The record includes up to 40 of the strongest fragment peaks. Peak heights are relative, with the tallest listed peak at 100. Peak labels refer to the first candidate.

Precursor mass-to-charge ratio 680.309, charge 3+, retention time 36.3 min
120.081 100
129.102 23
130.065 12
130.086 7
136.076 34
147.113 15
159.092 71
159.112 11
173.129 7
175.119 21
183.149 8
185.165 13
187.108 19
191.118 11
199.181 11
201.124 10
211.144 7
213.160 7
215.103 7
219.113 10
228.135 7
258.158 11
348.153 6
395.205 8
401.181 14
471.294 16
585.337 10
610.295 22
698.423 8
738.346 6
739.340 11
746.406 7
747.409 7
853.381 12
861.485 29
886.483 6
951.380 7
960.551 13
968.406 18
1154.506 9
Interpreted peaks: Imm-F (120.081); Imm-Y (136.076); y5 (610.295); y1 (175.119); internal SV (187.108); y8 (968.406); y7 (853.381); a2 (191.118); internal SV-CO (159.112); y6 (739.340); b2 (219.113); y10 (1154.506); y3 (395.205); internal VD (215.103); y8-NH3 (951.380); internal NL (228.135); b3 (348.153); b6 (738.346)
Ranking:
1. FAEYNLFSVDNESQGYR, 99%
PTMs: none
Molecular formula: C91H127N23O31
Calculated monoisotopic mass: 2037.9068 Da
Matched intensity: 51%
Cleavages seen: 10 of 16
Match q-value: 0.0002
From protein: Fibrinogen C-terminal domain-containing protein (LOC112530086, A0A8V1AME9)
Position in protein: 205-221
Order not fixed by the main ion series: F1-A2, Y4-L6, S8-V9, S13-Q14, G15-Y16

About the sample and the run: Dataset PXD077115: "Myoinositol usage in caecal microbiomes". In terms of species, the sample is from Gallus gallus. Culture cell pellets washed in PBS, lysed in SDS buffer, SDS-PAGE with in-gel trypsin digestion, C18 stage-tip cleanup; label-free LC-MS/MS on Orbitrap; protein-SIP analysis with Sipros4. Proteolysis was carried out with trypsin. Spectra from Q Exactive HF, fragmentation method HCD.